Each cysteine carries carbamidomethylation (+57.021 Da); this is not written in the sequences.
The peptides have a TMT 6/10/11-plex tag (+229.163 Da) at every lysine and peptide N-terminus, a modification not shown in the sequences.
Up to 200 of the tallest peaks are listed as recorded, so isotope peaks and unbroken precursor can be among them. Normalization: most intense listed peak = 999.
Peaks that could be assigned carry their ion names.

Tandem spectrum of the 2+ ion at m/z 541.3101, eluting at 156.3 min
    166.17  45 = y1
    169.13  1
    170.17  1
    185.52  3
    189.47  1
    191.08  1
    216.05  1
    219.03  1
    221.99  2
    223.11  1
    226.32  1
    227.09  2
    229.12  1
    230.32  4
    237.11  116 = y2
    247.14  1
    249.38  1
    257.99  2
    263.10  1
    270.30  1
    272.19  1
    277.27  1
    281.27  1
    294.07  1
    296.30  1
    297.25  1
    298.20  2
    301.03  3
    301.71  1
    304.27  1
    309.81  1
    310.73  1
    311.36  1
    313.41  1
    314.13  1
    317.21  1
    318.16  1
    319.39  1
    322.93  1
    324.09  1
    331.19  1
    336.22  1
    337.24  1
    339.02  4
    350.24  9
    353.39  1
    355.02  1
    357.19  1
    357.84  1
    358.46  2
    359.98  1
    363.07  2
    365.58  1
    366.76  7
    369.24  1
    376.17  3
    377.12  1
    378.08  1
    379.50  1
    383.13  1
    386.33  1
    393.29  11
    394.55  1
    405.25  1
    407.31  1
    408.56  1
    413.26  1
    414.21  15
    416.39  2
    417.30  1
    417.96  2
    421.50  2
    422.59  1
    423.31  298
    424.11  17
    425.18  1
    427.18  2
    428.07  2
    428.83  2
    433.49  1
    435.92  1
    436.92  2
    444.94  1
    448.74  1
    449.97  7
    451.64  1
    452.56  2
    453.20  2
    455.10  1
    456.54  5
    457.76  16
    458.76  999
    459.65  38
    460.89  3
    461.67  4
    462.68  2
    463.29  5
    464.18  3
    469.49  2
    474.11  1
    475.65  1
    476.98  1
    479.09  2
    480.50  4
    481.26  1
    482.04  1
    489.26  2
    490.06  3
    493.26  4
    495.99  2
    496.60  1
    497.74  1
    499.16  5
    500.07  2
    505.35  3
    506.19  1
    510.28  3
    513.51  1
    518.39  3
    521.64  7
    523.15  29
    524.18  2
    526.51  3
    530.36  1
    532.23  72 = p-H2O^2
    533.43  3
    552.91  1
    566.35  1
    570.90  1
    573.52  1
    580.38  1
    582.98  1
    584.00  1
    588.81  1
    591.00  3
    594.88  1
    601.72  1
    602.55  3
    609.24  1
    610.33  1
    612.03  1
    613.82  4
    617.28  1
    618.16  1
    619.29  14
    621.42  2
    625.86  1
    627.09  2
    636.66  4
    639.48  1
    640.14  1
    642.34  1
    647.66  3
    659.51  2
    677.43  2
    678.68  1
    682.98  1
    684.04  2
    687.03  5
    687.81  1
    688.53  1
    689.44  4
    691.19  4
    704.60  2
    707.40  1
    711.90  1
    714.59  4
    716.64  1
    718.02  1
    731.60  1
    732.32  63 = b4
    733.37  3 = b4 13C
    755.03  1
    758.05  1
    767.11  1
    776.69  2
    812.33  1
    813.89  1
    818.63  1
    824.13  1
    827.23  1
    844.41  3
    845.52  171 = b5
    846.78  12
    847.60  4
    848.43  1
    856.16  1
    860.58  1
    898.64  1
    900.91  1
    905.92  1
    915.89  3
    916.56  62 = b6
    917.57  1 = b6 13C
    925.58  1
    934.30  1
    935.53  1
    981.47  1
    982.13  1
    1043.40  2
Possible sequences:
1. YPELLAF	very strong, 99%
PTMs: only the fixed ones; Molecular formula: C51[13C]4H81N8[15N]O13; Monoisotopic mass: 1080.6058 Da; Error: -0.2 ppm; Explained intensity: 23%; Bond coverage: 3 of 6; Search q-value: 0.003; Species: Paratrimastix pyriformis; Neutral mass: 1080.606 Da; Order taken from the database: Y1-L4

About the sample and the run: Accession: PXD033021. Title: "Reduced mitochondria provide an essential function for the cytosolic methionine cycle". Taxon: Paratrimastix pyriformis. Protease for the digest: trypsin. Acquisition: CID on Orbitrap Fusion. Fragment tolerance: 0.5 m/z.